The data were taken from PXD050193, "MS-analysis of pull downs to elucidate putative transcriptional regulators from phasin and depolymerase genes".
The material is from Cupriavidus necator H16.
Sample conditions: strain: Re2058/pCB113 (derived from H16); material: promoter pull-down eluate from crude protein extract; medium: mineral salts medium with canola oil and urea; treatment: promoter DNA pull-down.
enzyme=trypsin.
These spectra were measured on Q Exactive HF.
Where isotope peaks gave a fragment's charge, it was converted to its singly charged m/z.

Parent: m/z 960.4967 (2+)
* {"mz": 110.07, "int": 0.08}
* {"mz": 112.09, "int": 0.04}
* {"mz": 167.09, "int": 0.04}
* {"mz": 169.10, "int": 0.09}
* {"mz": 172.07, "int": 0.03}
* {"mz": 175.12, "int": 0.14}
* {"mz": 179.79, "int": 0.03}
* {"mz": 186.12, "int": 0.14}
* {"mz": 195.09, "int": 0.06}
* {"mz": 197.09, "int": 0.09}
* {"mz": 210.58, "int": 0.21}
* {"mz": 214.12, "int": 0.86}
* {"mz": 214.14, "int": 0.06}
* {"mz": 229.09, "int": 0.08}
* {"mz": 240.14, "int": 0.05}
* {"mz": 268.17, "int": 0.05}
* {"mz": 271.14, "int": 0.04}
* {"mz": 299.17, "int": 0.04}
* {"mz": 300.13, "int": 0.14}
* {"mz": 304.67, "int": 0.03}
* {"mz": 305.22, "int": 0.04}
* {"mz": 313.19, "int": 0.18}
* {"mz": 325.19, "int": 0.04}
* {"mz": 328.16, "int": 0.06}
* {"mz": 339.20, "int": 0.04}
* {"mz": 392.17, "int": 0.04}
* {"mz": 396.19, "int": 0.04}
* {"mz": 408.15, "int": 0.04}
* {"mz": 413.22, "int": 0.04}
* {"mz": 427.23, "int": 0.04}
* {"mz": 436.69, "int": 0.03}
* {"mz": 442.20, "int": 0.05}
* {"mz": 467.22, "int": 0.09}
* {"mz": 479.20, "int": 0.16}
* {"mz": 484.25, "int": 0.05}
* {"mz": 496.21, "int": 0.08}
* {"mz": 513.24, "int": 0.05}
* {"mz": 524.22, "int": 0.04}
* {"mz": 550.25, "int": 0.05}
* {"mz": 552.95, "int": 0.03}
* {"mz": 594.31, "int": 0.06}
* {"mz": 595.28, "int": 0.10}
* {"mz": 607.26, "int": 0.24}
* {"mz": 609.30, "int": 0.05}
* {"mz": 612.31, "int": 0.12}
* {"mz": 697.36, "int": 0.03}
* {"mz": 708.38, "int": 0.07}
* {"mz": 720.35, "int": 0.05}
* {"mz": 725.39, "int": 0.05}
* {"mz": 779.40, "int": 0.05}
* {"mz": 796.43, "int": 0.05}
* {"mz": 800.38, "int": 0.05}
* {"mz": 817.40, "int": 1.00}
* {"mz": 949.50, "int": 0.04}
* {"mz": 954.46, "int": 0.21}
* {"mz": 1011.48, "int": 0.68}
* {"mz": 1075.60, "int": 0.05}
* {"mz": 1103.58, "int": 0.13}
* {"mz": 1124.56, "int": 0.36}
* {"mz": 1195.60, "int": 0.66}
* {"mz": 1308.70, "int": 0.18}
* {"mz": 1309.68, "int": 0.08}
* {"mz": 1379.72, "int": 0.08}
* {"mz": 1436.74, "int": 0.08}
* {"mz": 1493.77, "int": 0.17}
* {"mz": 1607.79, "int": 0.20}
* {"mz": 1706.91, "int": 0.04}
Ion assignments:
mz,ion
175.12,y1
392.17,y3
479.20,y4
550.25,y5
607.26,y6
720.35,y7
817.40,y8
954.46,y9
1011.48,y10
1124.56,y11
1195.60,y12
1308.70,y13
1379.72,y14
1436.74,y15
1493.77,y16
1607.79,y17
214.12,b2
313.19,b3
427.23,b4
484.25,b5
612.31,b7
725.39,b8
796.43,b9
1103.58,b12
800.38,y8-NH3
197.09,b2-NH3
467.22,b5-NH3
594.31,b7-H2O
595.28,b7-NH3
708.38,b8-NH3
779.40,b9-NH3
949.50,b11-NH3
186.12,a2
1075.60,a12
167.09,internal GH-CO
172.07,internal NG
195.09,internal GH
229.09,internal NGG
268.17,internal PIG
271.14,internal VNG
299.17,internal GGAI
300.13,internal NGGA
328.16,internal NVN
339.20,internal PIGA
110.07,Imm-H
112.09,Imm-R-NH3
Sequence: VNVNGGAIAIGHPIGASGC(+57.02)R (confidence 99%)
PTMs: carbamidomethylation on C19
Theoretical neutral mass: 1918.9796 Da
Bonds covered: 17 of 19
Protein match: Acetyl-CoA acetyltransferase (phaA, P14611)
Residues: 338-357
Taxon: Cupriavidus necator
Measured neutral mass: 1918.979 Da
Order taken from the database: V1-N2, G18-C19